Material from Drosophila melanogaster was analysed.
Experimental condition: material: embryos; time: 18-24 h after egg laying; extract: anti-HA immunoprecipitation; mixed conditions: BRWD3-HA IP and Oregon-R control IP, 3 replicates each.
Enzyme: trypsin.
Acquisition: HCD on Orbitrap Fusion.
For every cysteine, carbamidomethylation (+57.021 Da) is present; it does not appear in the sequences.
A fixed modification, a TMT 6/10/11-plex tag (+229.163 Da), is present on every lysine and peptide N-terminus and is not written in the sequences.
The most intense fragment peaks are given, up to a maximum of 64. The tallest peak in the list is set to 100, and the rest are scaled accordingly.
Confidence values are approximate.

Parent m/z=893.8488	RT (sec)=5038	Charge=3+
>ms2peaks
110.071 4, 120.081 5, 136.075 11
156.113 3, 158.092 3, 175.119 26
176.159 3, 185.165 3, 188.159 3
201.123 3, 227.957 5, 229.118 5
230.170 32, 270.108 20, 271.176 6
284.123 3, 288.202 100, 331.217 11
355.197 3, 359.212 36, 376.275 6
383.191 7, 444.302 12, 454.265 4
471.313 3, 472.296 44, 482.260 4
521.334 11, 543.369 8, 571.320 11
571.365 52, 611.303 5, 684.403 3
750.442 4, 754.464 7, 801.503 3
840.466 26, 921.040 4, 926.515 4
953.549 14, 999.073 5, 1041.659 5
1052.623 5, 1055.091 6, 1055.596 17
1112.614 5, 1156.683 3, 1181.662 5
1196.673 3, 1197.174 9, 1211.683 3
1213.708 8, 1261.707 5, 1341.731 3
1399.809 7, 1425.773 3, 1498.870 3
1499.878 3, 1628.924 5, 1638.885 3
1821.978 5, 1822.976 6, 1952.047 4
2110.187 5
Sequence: EIVPGDLVEVSVGDKIPADIR
Reliability: almost certain, 99%
Chemical formula: C114[13C]8H205N27[15N]2O37 | Mass error: -0.5 ppm | Explained intensity: 78% | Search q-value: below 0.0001 | Protein: Calcium-transporting ATPase sarcoplasmic/endoplasmic reticulum type (SERCA, P22700) | Location: 144-164 | Species: Drosophila melanogaster | Precursor neutral mass: 2678.525 Da | Residues whose order the peaks leave open: P4-D6, S11-V12, P17-D19
Peak annotations:
| m/z | ion |
|---|---|
| 175.119 | y(1) |
| 288.202 | y(2) |
| 571.320 | y(5) |
| 684.403 | y(6) |
| 1041.659 | y(7) |
| 521.334 | y(7)^2 |
| 1156.683 | y(8) |
| 1213.708 | y(9) |
| 1399.809 | y(11) |
| 1498.870 | y(12) |
| 1055.091 | y(18)^2 |
| 359.212 | b(1) |
| 472.296 | b(2) |
| 571.365 | b(3) |
| 840.466 | b(6) |
| 953.549 | b(7) |
| 1052.623 | b(8) |
| 1181.662 | b(9) |
| 1638.885 | b(14) |
| 1196.673 | b(19)^2 |
| 158.092 | y(1)-NH3 |
| 271.176 | y(2)-NH3 |
| 331.217 | a(1) |
| 444.302 | a(2) |
| 543.369 | a(3) |
| 201.123 | internal DL-CO |
| 229.118 | internal DL |
| 270.108 | internal PGD |
| 284.123 | internal PAD |
| 383.191 | internal PGDL |
| 482.260 | internal PGDLV |
| 611.303 | internal PGDLVE |
| 230.170 | cleaved tag |
| 1197.174 | b(19)^2+i |
| 1499.878 | y(12)+i |